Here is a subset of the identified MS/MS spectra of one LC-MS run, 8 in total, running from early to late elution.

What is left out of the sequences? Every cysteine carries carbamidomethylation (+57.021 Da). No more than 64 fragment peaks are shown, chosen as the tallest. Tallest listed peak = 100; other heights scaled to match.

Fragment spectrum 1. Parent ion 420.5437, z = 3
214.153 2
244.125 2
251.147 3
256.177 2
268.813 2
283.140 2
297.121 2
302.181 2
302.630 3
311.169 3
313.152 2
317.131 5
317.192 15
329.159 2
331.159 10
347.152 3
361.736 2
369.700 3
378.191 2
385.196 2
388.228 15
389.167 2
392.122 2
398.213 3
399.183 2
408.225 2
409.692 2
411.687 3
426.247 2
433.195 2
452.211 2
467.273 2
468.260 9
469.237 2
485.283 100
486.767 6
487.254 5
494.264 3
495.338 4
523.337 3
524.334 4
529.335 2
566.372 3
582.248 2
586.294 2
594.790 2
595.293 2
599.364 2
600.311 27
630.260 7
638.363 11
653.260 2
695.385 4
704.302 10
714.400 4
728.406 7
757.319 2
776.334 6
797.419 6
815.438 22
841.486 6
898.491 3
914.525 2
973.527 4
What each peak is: 317.192 = y3, 388.228 = y4, 485.283 = y5, 600.311 = y6, 728.406 = y7, 815.438 = y8, 408.225 = y8++, 594.790 = y12++, 468.260 = y5-NH3, 797.419 = y8-H2O, 757.319 = b8-H2O, 311.169 = int PAAA, 313.152 = int SKD-H2O, 317.131 = int CGV, 331.159 = int SKD, 595.293 = y12++ iso1
Suggested sequence: AGCGVSKDPAAAR - almost certain
Calculated mass: 1258.6088 Da | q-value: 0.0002

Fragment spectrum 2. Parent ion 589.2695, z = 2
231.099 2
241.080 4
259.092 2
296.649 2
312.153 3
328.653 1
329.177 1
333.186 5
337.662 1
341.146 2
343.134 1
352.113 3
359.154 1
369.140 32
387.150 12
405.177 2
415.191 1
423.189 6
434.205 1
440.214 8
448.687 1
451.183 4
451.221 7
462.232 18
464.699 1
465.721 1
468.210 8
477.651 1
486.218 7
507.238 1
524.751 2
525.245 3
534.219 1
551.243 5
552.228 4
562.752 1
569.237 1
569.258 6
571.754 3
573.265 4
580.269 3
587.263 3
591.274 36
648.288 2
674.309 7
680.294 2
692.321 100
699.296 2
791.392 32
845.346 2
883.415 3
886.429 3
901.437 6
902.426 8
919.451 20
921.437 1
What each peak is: 333.186 = y3, 462.232 = y4, 591.274 = y5, 692.321 = y6, 791.392 = y7, 919.451 = y8, 524.751 = y9++, 259.092 = b2, 387.150 = b3, 486.218 = b4, 587.263 = b5, 845.346 = b7, 573.265 = y5-H2O, 674.309 = y6-H2O, 337.662 = y6-H2O++, 901.437 = y8-H2O, 902.426 = y8-NH3, 451.221 = y8-H2O++, 241.080 = b2-H2O, 369.140 = b3-H2O, 468.210 = b4-H2O, 569.258 = b5-H2O, 699.296 = b6-NH3, 231.099 = a2, 359.154 = a3, 580.269 = p-H2O++
Suggested sequence: EEQVTEESAR - almost certain
Calculated mass: 1176.5259 Da | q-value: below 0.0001

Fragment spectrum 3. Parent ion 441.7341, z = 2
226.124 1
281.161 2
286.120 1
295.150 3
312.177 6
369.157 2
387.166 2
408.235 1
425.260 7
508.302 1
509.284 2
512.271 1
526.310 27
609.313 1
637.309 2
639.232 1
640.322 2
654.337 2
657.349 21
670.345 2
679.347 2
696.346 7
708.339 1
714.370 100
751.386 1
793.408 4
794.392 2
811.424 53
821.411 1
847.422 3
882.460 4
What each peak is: 312.177 = y2, 425.260 = y3, 526.310 = y4, 657.349 = y5, 714.370 = y6, 811.424 = y7, 295.150 = y2-NH3, 408.235 = y3-NH3, 508.302 = y4-H2O, 509.284 = y4-NH3, 640.322 = y5-NH3, 793.408 = y7-H2O, 794.392 = y7-NH3, 882.460 = p, 286.120 = int PGM, 387.166 = int PGMT, 637.309 = int PGMTLH
Suggested sequence: APGMTLHR - almost certain
Calculated mass: 881.4542 Da | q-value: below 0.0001

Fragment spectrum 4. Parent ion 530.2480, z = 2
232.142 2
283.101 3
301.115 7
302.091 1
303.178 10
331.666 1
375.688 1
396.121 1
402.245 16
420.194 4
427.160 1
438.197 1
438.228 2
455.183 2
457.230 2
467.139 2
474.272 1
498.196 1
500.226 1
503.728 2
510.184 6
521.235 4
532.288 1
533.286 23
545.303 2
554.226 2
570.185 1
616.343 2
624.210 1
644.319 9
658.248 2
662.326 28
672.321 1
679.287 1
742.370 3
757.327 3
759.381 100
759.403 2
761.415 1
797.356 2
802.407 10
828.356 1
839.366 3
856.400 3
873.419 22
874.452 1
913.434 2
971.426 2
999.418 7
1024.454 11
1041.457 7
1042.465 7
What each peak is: 232.142 = y2, 303.178 = y3, 402.245 = y4, 533.286 = y5, 662.326 = y6, 331.666 = y6++, 759.381 = y7, 873.419 = y8, 301.115 = b3, 658.248 = b6, 757.327 = b7, 828.356 = b8, 644.319 = y6-H2O, 856.400 = y8-NH3, 971.426 = y9-NH3, 283.101 = b3-H2O, 510.184 = b5-NH3, 521.235 = p-H2O++
Suggested sequence: ADNPEMVAGR - almost certain
Calculated mass: 1058.4815 Da | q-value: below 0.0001

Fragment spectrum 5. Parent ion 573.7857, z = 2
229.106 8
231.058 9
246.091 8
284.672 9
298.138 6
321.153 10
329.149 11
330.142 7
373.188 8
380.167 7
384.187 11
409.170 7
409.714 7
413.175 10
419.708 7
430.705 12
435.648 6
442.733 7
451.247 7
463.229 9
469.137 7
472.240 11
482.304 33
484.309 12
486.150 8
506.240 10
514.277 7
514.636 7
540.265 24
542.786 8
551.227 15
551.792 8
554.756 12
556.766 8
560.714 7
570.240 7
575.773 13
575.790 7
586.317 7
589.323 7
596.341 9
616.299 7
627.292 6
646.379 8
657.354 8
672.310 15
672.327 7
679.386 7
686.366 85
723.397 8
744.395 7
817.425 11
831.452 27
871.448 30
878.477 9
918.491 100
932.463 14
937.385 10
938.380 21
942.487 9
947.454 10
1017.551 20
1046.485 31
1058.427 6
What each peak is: 482.304 = y4, 596.341 = y5, 871.448 = y7, 942.487 = y8, 551.227 = b5, 679.386 = y6-CH4SO, 878.477 = y8-CH4SO, 463.229 = y8-NH3++
Suggested sequence: GFAQM(ox)NPPIR - highly likely
Calculated mass: 1145.5652 Da | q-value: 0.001

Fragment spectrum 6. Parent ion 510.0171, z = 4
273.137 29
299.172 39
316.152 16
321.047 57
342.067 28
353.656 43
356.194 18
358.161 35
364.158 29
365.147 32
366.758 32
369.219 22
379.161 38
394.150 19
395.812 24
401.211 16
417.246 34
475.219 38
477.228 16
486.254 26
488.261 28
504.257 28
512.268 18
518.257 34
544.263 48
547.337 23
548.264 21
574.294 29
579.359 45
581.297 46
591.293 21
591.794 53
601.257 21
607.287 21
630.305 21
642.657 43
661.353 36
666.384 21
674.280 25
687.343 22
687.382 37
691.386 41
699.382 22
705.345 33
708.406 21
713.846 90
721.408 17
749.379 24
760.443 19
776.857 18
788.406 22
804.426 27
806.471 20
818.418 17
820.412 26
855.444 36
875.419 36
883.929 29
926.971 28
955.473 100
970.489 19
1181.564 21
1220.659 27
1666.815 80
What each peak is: 475.219 = y4, 574.294 = y5, 687.382 = y6, 818.418 = y7, 955.473 = y8, 1181.564 = y10, 591.293 = y10++, 1666.815 = y14, 926.971 = y16++
Suggested sequence: IASVELDKPEHMIVGQDR - highly likely
Calculated mass: 2036.0361 Da | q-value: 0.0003

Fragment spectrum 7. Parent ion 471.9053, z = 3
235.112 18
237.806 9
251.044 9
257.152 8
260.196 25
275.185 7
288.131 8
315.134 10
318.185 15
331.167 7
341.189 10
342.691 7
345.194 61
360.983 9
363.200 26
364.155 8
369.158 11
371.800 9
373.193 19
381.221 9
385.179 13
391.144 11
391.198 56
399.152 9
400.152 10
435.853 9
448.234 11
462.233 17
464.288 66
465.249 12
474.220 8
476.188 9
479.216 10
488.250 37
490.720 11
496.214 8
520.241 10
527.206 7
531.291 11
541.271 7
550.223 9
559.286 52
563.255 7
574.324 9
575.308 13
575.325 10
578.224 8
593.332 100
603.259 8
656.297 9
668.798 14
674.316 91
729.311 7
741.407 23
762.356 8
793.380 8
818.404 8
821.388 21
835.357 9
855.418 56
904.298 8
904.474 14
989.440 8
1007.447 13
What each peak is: 260.196 = y2, 464.288 = y4, 593.332 = y5, 855.418 = y7, 391.198 = b3, 488.250 = b4, 559.286 = b5, 674.316 = b6, 821.388 = b7, 1007.447 = b9, 575.325 = y5-H2O, 373.193 = b3-H2O, 541.271 = b5-H2O, 656.297 = b6-H2O, 989.440 = b9-H2O, 363.200 = a3, 531.291 = a5, 399.152 = int DPAD
Suggested sequence: KFDPADFEGFLK - almost certain
Calculated mass: 1412.6976 Da | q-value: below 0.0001

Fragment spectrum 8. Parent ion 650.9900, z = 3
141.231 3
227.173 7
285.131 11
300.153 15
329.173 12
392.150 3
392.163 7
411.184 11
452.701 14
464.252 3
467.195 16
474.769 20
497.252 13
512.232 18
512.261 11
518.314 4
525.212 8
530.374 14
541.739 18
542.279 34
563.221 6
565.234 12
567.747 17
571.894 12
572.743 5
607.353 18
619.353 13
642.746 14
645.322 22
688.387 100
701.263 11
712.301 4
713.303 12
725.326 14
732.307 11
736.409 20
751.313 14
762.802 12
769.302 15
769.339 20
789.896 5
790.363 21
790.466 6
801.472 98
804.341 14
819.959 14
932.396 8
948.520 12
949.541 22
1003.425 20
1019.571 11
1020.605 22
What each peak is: 688.387 = y6, 801.472 = y7, 474.769 = y8++, 1019.571 = y9, 285.131 = b2, 712.301 = b7, 769.339 = b8, 932.396 = b9, 1003.425 = b10, 725.326 = b14++, 751.313 = b8-H2O, 645.322 = p-NH3+++, 227.173 = int IL, 300.153 = int LAD
Suggested sequence: FHDPSGAGYAFLADEILK - highly likely
Calculated mass: 1949.9523 Da | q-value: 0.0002

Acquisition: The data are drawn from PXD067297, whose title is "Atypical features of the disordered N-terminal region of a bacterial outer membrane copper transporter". The origin of the sample is Caulobacter vibrioides NA1000. Caulobacter vibrioides strains with mutated or truncated PcoB (outer membrane copper transporter) and PcoA were compared by proteomics of periplasmic/outer membrane fractions. The study asks how the PcoB N-terminal domain affects PcoA and PcoB abundance and stability. Sample conditions: strain: NA1000; medium: PYE. Proteolysis: trypsin. Tandem mass spectra were obtained on timsTOF Pro.